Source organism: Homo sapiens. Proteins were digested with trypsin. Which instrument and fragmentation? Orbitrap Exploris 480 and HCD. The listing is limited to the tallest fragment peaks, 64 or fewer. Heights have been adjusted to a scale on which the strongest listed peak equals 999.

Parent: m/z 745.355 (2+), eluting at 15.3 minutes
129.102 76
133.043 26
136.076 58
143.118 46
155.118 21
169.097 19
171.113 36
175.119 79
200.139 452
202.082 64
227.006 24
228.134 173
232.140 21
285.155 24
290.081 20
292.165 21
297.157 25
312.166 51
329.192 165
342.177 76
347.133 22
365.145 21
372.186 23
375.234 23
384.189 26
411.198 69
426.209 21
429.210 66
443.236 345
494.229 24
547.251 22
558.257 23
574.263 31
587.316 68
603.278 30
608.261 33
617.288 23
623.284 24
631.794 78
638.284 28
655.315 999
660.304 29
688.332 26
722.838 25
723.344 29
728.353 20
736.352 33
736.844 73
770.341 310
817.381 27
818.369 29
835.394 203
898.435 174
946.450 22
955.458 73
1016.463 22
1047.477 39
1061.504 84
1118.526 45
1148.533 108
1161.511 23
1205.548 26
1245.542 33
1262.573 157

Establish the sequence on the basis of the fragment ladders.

Precursor neutral mass is 1488.695 Da (m/z 745.355, charge state 2+).

y ladder, read from the C-terminal end, beginning with water plus a proton (19.018):
y1 175.119: +156.101 = R
y2 232.140: +57.021 = G
y3 329.192: +97.052 = P
y4 443.236: +114.044 = N
y5 558.257: +115.021 = D
y6 655.315: +97.058 = P
y7 770.341: +115.026 = D
y8 898.435: +128.094 = K
y9 1061.504: +163.069 = Y
y10 1148.533: +87.029 = S
y11 1262.573: +114.040 = N
Delta (MH+ - last y): 227.13 = a mass that would fit A + R, or L/I + N, or Q + V

The b ladder begins at 1.007 (a proton) and is read from the N-terminus:
b2 228.134: +227.127 = a mass that would fit A + R, or L/I + N, or Q + V
b3 342.177: +114.043 = N
b4 429.210: +87.033 = S
b? 835.394: +406.184 = an unresolved gap
b? 1047.477: +212.083 = a mass that would fit D + P
b? 1161.511: +114.034 = N
Subtract the last b ion from the whole peptide (MH+, less water): 310.18 = an unresolved gap

Partial sequence: [gap 227.127]NSYKDPDNPGR.

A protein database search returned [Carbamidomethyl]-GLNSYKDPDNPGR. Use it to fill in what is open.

[Carbamidomethyl]-GL weighs 227.127, for the gap of 227.127.
Whole peptide: calculated 1488.696 Da, measured 1488.695.

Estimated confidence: fairly confident
Ion assignments: 136.076 = imm(Y) | 175.119 = y1 | 200.139 = a2 | 202.082 = internal NS | 228.134 = b2 | 232.140 = y2 | 292.165 = internal YK | 312.166 = y3-NH3 | 329.192 = y3 | 342.177 = b3 | 347.133 = internal NSY-H2O | 365.145 = internal NSY | 411.198 = b4-H2O | 426.209 = y4-NH3 | 429.210 = b4 | 443.236 = y4 | 558.257 = y5 | 574.263 = b5-H2O | 631.794 = y11^2 | 638.284 = y6-NH3 | 655.315 = y6 | 688.332 = y12^2 | 736.352 = precursor-H2O^2 | 736.844 = precursor-NH3^2 | 770.341 = y7 | 817.381 = b7-H2O | 818.369 = b7-NH3 | 835.394 = b7 | 898.435 = y8 | 1047.477 = b9 | 1061.504 = y9 | 1148.533 = y10 | 1161.511 = b10 | 1245.542 = y11-NH3 | 1262.573 = y11